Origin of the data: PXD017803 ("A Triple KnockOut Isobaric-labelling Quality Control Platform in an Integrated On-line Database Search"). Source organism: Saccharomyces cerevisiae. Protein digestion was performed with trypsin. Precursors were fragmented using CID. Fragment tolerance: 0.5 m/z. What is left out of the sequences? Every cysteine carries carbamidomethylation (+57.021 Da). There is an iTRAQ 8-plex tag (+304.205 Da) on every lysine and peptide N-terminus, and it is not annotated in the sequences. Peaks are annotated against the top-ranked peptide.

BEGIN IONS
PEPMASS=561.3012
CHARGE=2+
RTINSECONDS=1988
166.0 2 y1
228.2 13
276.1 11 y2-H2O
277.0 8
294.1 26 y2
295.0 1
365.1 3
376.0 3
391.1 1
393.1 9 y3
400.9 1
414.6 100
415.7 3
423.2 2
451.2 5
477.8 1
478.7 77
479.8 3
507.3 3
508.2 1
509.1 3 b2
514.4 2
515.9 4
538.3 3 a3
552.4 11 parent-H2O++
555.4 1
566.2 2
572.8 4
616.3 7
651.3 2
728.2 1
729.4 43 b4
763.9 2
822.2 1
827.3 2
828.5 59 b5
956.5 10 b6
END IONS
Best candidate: GFGYVQF
Probability: 99%
Lower-ranked matches: none found
Modifications: only the fixed ones | Calculated monoisotopic mass: 1120.5860 Da | Error: +1.6 ppm | Explained intensity: 41% | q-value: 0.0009 | Protein: Nuclear localization sequence-binding protein (NSR1, P27476) | Protein positions: 309-315 | Organism: Saccharomyces cerevisiae | Neutral mass: 1120.588 Da